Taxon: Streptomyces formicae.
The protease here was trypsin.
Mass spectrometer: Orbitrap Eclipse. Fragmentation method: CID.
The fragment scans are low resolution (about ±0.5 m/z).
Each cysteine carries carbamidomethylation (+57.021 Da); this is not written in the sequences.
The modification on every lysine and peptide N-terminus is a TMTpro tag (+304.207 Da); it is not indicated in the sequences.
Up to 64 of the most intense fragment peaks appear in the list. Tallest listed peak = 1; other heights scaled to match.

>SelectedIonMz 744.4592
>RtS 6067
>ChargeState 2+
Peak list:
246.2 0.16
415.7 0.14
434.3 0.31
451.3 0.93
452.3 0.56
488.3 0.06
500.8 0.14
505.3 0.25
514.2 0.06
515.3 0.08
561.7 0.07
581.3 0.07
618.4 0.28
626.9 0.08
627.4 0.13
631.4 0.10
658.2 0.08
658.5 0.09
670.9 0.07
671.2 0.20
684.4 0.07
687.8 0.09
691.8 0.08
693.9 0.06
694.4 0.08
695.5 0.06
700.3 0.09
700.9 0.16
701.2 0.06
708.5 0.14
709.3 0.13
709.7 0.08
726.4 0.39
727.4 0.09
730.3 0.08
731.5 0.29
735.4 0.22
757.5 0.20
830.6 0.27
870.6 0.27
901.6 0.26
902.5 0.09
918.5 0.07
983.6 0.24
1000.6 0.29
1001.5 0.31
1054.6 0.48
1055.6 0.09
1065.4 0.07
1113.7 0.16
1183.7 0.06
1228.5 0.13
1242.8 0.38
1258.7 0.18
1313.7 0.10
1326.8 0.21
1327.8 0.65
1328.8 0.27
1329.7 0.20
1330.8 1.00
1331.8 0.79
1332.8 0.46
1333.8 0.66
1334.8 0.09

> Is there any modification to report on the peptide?
Negative.

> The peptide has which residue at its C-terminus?
Arginine, R.

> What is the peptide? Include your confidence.
EALLVAVLEAR, probability 0.99

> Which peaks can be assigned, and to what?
[(1054.6, "y10"), (1242.8, "b9"), (434.3, "b1"), (731.5, "b4"), (1000.6, "b7"), (618.4, "b3"), (830.6, "b5"), (870.6, "y8"), (901.6, "b6"), (505.3, "b2"), (983.6, "y9"), (735.4, "p-H2O^2+"), (757.5, "y7"), (246.2, "y2"), (1113.7, "b8"), (1313.7, "b10"), (902.5, "b6 13C"), (1055.6, "y10 13C"), (658.5, "y6"), (488.3, "y4")]

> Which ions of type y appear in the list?
y2, y4, y6, y7, y8, y9 and y10.

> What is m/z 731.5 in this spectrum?
For m/z 731.5, the assignment is b4: the first 4 residues (EALL), charge 1+.